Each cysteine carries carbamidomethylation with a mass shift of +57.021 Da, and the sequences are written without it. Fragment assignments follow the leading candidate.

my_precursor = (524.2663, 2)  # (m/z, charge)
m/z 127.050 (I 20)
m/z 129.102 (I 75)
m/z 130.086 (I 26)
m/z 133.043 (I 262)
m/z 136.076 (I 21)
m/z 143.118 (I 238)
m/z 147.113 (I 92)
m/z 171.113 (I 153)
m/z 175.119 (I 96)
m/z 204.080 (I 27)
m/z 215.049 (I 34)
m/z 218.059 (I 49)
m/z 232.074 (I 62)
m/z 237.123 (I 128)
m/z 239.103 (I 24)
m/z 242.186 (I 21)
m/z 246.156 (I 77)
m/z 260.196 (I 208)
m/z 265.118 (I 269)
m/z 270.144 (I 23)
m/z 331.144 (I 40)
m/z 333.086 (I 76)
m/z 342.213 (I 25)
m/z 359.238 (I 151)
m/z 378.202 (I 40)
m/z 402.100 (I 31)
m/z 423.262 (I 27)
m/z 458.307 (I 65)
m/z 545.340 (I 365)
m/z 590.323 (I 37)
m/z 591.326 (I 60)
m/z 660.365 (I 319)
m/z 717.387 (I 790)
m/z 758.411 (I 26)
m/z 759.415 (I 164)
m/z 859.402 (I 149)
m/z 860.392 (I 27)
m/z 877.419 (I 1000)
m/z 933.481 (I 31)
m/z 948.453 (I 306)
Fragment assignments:
mz,ion
175.12,y1 +R
246.16,y2 +A
359.24,y3 +L
458.31,y4 +V
545.34,y5 +S
660.37,y6 +D
717.39,y7 +G
877.42,y8 +C
948.45,y9 +A
171.11,b2 +VA
331.14,b3 +C
342.21,y3-NH3
859.40,y8-H2O
860.39,y8-NH3
143.12,a2
204.08,int AC-CO
218.06,int CG
232.07,int AC
333.09,int CGD
133.04,imm. C(cam)
Sequence: VACGDSVLAR, 0.99
Mods: only the fixed ones
Theoretical neutral mass: 1046.5179 Da
Precursor mass error: +0.2 ppm
Matched intensity: 76%
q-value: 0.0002
Observed mass: 1046.518 Da
Order not shown by the fragments: none

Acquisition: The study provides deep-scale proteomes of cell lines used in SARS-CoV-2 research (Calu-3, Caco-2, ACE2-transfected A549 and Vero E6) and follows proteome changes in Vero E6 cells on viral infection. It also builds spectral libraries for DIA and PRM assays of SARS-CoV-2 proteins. The sample was digested using trypsin. Analysis was carried out on Orbitrap Fusion Lumos.